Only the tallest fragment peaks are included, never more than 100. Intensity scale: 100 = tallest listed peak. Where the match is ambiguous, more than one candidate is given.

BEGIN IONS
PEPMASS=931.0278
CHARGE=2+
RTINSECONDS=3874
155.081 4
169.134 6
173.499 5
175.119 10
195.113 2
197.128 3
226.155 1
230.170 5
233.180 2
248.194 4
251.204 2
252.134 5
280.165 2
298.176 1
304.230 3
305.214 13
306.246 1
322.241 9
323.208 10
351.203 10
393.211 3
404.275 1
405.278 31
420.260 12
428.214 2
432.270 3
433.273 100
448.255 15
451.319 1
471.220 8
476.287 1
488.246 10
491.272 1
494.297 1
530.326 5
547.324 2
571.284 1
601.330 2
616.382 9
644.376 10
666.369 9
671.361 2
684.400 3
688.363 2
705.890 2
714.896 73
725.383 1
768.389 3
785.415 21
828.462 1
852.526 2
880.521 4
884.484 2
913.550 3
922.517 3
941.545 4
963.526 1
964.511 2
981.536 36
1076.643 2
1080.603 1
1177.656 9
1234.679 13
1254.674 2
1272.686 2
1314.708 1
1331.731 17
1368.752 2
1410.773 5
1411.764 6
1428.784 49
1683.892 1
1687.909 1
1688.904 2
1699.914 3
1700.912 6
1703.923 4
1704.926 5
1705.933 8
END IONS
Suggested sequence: [TMTpro]-QPPGPVPVPSLPSER - 99%
Modifications: a TMTpro tag on the N-terminus
Chemical formula: C78[13C]7H138N20[15N]2O24
Precursor mass error: -1.0 ppm
Cleavages seen: 12 of 14
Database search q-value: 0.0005
Species: Rattus norvegicus
Measured neutral mass: 1860.041 Da
Residues whose order the peaks leave open: P12-E14
Peak assignments: 155.08 is internal PG; 169.13 is internal PV-CO; 175.12 is y1; 195.11 is internal PP; 197.13 is internal PV; 252.13 is internal PPG; 280.17 is internal PSL-H2O; 298.18 is internal PSL; 305.21 is tag ion; 351.20 is internal PGPV; 393.21 is y7^2+; 405.28 is a1; 433.27 is b1; 448.26 is internal PPGPV; 471.22 is y4-NH3; 488.25 is y4; 491.27 is y9^2+; 494.30 is internal PVPSL; 530.33 is b2; 547.32 is internal PGPVPV; 601.33 is y5; 666.37 is y13^2+; 684.40 is b4; 688.36 is y6; 705.89 is y14-H2O^2+; 714.90 is y14^2+; 768.39 is y7-NH3; 785.42 is y7; 852.53 is a6; 880.52 is b6; 884.48 is y8; 922.52 is p-NH3^2+; 963.53 is y9-H2O; 964.51 is y9-NH3; 981.54 is y9; 1076.64 is b8; 1080.60 is y10; 1177.66 is y11; 1234.68 is y12; 1314.71 is y13-NH3; 1331.73 is y13; 1410.77 is y14-H2O; 1411.76 is y14-NH3; 1428.78 is y14

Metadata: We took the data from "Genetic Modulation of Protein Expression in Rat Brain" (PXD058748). Sample origin: Rattus norvegicus. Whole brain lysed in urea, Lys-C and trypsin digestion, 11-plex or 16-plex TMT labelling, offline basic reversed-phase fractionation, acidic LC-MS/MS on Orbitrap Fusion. The proteins underwent trypsin digestion. Run on Orbitrap Fusion, fragmented with HCD.